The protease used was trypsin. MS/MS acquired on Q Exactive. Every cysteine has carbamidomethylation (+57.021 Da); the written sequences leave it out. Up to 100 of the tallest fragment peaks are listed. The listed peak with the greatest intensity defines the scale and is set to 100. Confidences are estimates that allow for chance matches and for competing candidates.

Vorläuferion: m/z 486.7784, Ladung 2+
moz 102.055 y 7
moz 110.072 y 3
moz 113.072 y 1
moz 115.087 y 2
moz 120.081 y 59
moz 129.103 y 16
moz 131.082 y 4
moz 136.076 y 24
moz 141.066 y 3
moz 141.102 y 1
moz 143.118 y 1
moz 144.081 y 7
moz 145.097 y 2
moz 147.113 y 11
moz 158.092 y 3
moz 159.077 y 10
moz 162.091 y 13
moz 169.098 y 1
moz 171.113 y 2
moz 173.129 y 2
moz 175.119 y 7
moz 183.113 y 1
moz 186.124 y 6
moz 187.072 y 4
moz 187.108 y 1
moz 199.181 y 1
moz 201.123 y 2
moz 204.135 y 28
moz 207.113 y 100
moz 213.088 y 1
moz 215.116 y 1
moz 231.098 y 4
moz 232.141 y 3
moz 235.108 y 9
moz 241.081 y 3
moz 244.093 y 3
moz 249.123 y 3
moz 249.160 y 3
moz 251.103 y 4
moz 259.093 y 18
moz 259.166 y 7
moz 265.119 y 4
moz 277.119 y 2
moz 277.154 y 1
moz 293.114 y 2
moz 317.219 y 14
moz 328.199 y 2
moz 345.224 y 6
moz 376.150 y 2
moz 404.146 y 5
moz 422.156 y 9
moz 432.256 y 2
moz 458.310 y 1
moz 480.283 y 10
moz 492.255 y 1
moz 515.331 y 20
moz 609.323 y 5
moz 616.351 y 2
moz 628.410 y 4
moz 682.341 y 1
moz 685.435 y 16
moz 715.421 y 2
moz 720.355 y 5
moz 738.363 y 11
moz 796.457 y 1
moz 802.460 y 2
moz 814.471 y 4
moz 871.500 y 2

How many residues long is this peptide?
The peptide has 10 residues.

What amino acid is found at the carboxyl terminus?
Arginine, written R.

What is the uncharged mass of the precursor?
Neutral mass = 2 × (m/z − 1.00728) = 971.542 Da.

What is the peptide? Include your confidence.
TGEGLGIIGR
ID confidence: 0.99
Competing matches: none found

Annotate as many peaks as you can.
y1 175.119
y2 232.141
y3 345.224
y4 458.310
y5 515.331
y6 628.410
y7 685.435
y8 814.471
y9 871.500
b2 159.077
y1-NH3 158.092
y2-NH3 215.116
y3-NH3 328.199
y8-H2O 796.457
b2-H2O 141.066
a2 131.082
Imm-E 102.055
Another precursor seems to contribute: SFEEYLGK (2+), giving y1 147.113, y2 204.135, b2 235.108, y3 317.219, y4 480.283, y5 609.323, y6 738.363